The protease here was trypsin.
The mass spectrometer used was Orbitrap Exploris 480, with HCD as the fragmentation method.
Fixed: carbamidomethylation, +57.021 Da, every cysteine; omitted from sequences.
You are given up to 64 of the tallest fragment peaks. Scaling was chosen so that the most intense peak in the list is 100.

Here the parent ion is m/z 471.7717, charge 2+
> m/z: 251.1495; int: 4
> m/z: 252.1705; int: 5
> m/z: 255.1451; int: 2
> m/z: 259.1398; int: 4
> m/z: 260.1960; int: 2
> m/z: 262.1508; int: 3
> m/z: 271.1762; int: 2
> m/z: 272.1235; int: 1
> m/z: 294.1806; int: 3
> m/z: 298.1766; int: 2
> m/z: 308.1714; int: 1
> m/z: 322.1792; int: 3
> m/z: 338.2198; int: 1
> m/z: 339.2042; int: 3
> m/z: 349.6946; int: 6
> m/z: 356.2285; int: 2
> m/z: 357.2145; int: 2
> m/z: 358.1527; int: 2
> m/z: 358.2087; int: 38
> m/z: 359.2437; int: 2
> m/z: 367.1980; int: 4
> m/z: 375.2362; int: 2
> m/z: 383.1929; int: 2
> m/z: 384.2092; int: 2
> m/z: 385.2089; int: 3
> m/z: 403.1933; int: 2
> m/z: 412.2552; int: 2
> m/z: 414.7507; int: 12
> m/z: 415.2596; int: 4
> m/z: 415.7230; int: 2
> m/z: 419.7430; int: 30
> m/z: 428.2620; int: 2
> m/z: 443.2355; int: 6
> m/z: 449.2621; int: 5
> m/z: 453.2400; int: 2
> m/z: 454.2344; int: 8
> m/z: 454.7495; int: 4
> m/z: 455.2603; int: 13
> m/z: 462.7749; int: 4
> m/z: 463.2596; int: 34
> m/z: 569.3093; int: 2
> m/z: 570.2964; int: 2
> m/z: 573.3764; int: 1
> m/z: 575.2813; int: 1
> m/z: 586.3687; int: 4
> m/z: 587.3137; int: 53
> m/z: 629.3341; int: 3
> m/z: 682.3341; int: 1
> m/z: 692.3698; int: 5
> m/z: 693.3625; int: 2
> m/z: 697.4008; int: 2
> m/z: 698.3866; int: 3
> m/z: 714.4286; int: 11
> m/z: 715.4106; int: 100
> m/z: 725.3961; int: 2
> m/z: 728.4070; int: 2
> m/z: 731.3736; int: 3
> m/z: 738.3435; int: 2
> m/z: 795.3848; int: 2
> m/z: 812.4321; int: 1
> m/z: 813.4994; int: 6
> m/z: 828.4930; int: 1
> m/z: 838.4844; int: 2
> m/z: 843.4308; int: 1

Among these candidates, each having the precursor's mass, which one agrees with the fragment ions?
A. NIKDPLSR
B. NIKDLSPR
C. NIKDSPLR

Best fit: A
Match counts for b and y ions: 8 for A, 6 for B and 6 for C.

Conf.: 99%
Assignments: {"y2": 262.1508, "y3": 375.2362, "y5": 587.3137, "y6": 715.4106, "y6 2+": 358.2087, "y7": 828.4930, "y7 2+": 414.7507, "b3": 356.2285, "y4-NH3": 455.2603, "y5-H2O": 569.3093, "y6-H2O": 697.4008, "y6-NH3": 698.3866, "y6-NH3 2+": 349.6946, "b3-H2O": 338.2198, "b3-NH3": 339.2042, "b4-NH3": 454.2344, "p-NH3 2+": 463.2596, "int. PLS": 298.1766, "int. IKD": 357.2145}